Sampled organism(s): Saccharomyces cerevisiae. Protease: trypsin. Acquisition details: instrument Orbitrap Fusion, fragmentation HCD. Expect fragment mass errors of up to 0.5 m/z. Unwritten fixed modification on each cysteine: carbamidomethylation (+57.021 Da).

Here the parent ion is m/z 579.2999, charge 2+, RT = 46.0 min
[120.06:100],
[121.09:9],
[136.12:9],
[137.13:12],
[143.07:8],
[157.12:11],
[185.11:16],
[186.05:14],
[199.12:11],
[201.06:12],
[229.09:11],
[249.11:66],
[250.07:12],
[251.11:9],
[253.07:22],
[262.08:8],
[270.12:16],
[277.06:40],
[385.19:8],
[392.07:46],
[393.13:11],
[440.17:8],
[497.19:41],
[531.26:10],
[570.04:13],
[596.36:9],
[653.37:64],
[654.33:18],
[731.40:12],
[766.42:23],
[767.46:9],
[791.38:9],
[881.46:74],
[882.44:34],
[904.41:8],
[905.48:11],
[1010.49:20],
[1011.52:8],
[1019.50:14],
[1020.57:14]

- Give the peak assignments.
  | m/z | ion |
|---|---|
| 137.13 | y1-H2O |
| 249.11 | a2 |
| 253.07 | y2-NH3 |
| 270.12 | y2 |
| 277.06 | b2 |
| 392.07 | b3 |
| 393.13 | b3 iso1 |
| 440.17 | y4 |
| 497.19 | y5 |
| 596.36 | y6 |
| 653.37 | y7 |
| 654.33 | y7 iso1 |
| 766.42 | y8 |
| 767.46 | y8 iso1 |
| 881.46 | y9 |
| 882.44 | y9 iso1 |
| 1010.49 | y10 |
| 1011.52 | y10 iso1 |

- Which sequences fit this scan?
  * FEDLGVGGLDK[Label:13C(6)15N(2)] (prob. 99%)

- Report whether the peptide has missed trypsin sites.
  None present.

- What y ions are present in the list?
  y2, y4, y5, y6, y7, y8, y9 and y10.